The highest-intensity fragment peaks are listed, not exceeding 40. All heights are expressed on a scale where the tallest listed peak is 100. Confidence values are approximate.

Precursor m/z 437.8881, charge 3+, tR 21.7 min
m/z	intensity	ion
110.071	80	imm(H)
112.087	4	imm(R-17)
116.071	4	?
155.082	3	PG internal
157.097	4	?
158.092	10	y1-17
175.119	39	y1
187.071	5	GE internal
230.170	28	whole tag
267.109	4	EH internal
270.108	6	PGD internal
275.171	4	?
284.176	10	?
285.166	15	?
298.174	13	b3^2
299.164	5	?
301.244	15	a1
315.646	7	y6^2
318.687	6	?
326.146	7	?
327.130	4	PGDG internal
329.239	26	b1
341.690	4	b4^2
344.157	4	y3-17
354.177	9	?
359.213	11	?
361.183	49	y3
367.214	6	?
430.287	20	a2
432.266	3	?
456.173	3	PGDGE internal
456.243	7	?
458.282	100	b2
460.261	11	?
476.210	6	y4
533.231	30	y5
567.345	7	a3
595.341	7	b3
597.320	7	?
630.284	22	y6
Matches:
1) [TMT6plex]-VEHSPGDGER (prob. 99%)
Mods: a TMT 6/10/11-plex tag on the N-terminus
Theoretical neutral mass: 1310.6418 Da
Matched intensity: 82%
Cleavages seen: 8 of 9
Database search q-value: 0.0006
Organism: Homo sapiens
Precursor neutral mass: 1310.642 Da

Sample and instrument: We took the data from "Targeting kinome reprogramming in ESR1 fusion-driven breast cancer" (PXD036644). Organisms in this study: Homo sapiens and Mus musculus. Sample conditions: material: patient-derived xenograft tumor; clinical group: ER-positive breast cancer; fraction: 05. Digestion enzyme: trypsin. The mass spectrometer used was LTQ Orbitrap, with HCD as the fragmentation method.